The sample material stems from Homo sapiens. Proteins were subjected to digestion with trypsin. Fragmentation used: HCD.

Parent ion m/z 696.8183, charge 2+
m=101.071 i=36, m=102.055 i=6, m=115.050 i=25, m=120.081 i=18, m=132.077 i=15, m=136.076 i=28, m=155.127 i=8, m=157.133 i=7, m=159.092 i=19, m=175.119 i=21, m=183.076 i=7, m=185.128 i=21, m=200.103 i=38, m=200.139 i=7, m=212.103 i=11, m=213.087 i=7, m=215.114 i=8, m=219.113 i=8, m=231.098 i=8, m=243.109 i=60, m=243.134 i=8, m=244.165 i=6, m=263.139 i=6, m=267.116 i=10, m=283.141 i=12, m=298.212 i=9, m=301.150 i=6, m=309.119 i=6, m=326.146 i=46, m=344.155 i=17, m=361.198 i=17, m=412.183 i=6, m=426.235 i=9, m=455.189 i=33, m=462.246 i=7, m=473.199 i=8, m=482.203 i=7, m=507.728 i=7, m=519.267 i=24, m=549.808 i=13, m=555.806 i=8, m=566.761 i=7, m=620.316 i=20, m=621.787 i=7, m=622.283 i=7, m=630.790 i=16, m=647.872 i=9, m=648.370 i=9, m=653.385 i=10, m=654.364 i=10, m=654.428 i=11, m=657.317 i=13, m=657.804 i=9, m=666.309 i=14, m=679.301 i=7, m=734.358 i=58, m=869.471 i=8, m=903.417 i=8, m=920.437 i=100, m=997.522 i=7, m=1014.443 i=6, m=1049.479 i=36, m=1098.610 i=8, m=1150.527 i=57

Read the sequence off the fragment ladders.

Taking the precursor at m/z 696.8183 with its charge of 2+, we get a neutral mass of 1391.622 Da.

Series: y; read from: C-terminus; start: water plus a proton (19.018):
y1 175.119: +156.101 = R
y2 361.198: +186.079 = W
y3 462.246: +101.048 = T
y4 519.267: +57.021 = G
y5 620.316: +101.049 = T
y6 734.358: +114.042 = N
y7 920.437: +186.079 = W
y8 1049.479: +129.042 = E
y9 1150.527: +101.048 = T
Whole peptide (MH+) minus the last y ion: 242.10 = a gap consistent with N + Q

Series: b; read from: N-terminus; start: a proton (1.007):
b ion 115.050: +114.043 = a mass that would fit N, or G + G
b ion 243.109: +128.059 = Q
b ion 344.155: +101.046 = T
b ion 473.199: +129.044 = E

Partial sequence: <gap 114.043>QTEWNTGTWR.

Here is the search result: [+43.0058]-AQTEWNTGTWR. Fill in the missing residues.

Gap 114.043 -> [+43.0058]-A (114.043)
The whole peptide comes to 1391.622 Da, against 1391.622 measured.

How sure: 99%
Identified fragments: immonium Q = 101.071, immonium E = 102.055, b1 = 115.050, immonium W = 159.092, y1 = 175.119, TE-H2O internal = 213.087, a2 = 215.114, TE internal = 231.098, b2 = 243.109, b3-H2O = 326.146, b3 = 344.155, y2 = 361.198, b4-H2O = 455.189, y3 = 462.246, b4 = 473.199, y4 = 519.267, y9-H2O++ = 566.761, y5 = 620.316, y10-H2O++ = 630.790, y6 = 734.358, y7-NH3 = 903.417, y7 = 920.437, y8 = 1049.479, y9 = 1150.527